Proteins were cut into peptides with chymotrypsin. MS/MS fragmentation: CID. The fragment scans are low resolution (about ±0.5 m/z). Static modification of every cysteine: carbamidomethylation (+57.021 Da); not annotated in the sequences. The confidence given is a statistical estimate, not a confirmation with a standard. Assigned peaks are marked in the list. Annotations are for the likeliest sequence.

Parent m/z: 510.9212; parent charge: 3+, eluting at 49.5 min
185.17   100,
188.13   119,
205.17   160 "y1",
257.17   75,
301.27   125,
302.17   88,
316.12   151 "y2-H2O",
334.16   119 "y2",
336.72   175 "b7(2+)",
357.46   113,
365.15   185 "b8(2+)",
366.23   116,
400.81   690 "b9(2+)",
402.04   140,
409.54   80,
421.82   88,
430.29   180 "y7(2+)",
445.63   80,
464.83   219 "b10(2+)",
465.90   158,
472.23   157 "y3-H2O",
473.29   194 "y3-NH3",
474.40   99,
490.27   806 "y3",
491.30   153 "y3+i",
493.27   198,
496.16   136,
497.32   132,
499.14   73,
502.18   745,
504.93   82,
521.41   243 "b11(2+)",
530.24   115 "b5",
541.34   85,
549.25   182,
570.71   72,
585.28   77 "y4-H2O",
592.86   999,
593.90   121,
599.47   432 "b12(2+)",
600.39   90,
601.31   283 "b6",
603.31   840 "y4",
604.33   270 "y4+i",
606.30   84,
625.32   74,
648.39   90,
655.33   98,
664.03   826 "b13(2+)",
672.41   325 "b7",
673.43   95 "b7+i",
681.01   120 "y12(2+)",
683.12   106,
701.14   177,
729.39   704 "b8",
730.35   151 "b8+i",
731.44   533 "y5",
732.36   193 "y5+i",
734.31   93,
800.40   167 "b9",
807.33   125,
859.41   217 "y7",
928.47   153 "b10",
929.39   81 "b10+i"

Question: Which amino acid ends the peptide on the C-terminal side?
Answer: W (tryptophan).

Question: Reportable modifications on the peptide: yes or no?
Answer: No, none to report.

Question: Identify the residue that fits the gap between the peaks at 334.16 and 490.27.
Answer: Observed difference: 156.11. Matching residue: arginine (R). Residue mass: 156.10.

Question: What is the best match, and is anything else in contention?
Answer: VAACQAAGAQLREW [99%]

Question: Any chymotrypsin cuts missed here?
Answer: 1 left uncut: after L11.

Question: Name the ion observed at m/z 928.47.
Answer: What appears at m/z 928.47 is b10, namely the first 10 residues (VAACQAAGAQ), charge 1+.